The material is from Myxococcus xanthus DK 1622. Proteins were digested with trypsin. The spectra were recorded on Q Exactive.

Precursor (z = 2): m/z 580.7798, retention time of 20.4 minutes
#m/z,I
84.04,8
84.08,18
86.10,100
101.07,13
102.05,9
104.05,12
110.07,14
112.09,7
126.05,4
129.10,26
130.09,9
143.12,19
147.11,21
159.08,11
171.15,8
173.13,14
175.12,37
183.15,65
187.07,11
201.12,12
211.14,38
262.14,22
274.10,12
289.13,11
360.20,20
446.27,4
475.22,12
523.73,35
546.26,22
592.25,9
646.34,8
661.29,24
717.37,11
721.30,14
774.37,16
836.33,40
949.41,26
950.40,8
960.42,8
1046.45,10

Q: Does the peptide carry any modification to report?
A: The answer is no.

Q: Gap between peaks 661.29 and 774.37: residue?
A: The difference is 113.08, which corresponds to leucine or isoleucine (L/I), residue mass 113.08.

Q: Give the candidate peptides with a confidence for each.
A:
- LSDALDADGQR (0.99)

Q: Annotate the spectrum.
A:
175.12 → y1+
360.20 → y3+
475.22 → y4+
546.26 → y5+
661.29 → y6+
774.37 → y7+
960.42 → y9+
201.12 → b2+
173.13 → a2+
274.10 → int(SDA)
84.04 → imm(Q-NH3)
86.10 → imm(L/I)
101.07 → imm(Q)
112.09 → imm(R-NH3)

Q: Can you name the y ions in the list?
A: y1, y3, y4, y5, y6, y7 and y9.

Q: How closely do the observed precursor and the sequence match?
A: Calc. m/z 580.7807, error -1.6 ppm.

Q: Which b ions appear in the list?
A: b2.